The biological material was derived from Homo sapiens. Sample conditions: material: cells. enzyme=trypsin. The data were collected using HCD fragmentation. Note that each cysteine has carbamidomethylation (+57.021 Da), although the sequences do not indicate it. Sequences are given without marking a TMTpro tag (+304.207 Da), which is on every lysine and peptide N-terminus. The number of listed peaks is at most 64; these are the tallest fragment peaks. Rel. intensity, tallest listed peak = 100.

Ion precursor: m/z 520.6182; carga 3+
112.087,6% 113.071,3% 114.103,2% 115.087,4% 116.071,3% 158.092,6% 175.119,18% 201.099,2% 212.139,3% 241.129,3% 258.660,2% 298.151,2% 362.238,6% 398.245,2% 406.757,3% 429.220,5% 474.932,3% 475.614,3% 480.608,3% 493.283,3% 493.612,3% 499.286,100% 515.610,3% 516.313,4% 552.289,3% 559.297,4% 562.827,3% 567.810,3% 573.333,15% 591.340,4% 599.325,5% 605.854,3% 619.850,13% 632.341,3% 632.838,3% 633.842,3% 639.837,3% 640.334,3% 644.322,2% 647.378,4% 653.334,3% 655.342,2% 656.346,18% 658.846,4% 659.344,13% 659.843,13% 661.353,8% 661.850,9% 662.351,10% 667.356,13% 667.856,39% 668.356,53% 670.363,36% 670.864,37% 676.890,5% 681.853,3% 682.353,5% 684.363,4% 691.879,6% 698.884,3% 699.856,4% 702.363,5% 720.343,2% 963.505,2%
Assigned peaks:
499.286	precursor-CH4SO+++
656.346	y8-CH4SO
175.119	y1
573.333	b4
619.850	b12++
158.092	y1-NH3
362.238	b1
112.087	R-NH3 immonium
429.220	y5-CH4SO
599.325	y7-CH4SO
684.363	b13-H2O++
516.313	b3
591.340	b11++
562.827	b10++
720.343	y8
Sequence: GPGGPR(+14.02)GGLGGGM(+15.99)R
Match probability: 40%
Observed mass: 1558.833 Da